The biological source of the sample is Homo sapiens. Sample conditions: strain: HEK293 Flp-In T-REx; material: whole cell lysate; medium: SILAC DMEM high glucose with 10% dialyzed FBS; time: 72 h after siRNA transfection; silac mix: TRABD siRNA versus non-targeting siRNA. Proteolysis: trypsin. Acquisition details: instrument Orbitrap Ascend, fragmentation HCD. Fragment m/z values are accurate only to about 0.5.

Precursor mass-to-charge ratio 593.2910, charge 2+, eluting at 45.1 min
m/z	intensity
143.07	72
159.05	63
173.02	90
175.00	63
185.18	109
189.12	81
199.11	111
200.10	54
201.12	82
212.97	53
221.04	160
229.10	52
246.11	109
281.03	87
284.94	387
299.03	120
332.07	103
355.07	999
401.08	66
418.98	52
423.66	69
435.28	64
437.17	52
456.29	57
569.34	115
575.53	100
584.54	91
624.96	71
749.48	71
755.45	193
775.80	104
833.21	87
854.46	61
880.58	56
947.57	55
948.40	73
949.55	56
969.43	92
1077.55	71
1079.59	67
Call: SEDVWLEAAR(+10) - 99%
Modified residues: a heavy SILAC label on R10
Calculated monoisotopic mass: 1184.5701 Da
Mass error: -2.3 ppm
Backbone bonds with an ion: 6 of 9
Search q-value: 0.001
Protein match: Pre-mRNA-processing factor 6 (PRPF6, O94906)
Protein positions: 342-351
Order not fixed by the main ion series: S1-E2, E7-A9
Ion assignments:
y1 185.18
y4 456.29
y5 569.34
y5^2 284.94
y6 755.45
y7 854.46
y8 969.43
b3 332.07
b2-H2O 199.11
a2 189.12
precursor-H2O^2 584.54
immonium W 159.05